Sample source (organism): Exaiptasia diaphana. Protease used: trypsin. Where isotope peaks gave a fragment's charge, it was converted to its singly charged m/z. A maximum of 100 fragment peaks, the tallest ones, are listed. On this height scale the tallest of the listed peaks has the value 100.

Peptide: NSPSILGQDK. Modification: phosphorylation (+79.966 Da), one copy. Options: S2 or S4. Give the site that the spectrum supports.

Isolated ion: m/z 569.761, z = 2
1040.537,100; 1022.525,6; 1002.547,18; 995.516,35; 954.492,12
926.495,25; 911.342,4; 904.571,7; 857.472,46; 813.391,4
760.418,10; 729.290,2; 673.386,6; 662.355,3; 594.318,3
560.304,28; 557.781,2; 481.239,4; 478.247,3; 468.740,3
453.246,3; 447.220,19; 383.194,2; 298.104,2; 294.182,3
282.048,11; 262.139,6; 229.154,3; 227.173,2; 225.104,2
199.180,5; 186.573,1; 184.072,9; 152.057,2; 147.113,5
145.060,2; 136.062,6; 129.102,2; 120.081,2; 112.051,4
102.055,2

Modification site S2, peptide NS(+79.97)PSILGQDK. Checked against b2 at 282.048, y7 at 760.418 and y8 at 857.472: S2 fits, no fit for S4.

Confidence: 0.99
Peaks accounted for: 129.102 [y1-H2O]; 147.113 [y1]; 184.072 [b2-H3PO4]; 199.180 [int(IL-CO)]; 227.173 [int(IL)]; 262.139 [y2]; 282.048 [b2]; 447.220 [y4]; 481.239 [b5-H3PO4]; 560.304 [y5]; 594.318 [b6-H3PO4]; 673.386 [y6]; 760.418 [y7]; 857.472 [y8]; 926.495 [y9-H3PO4]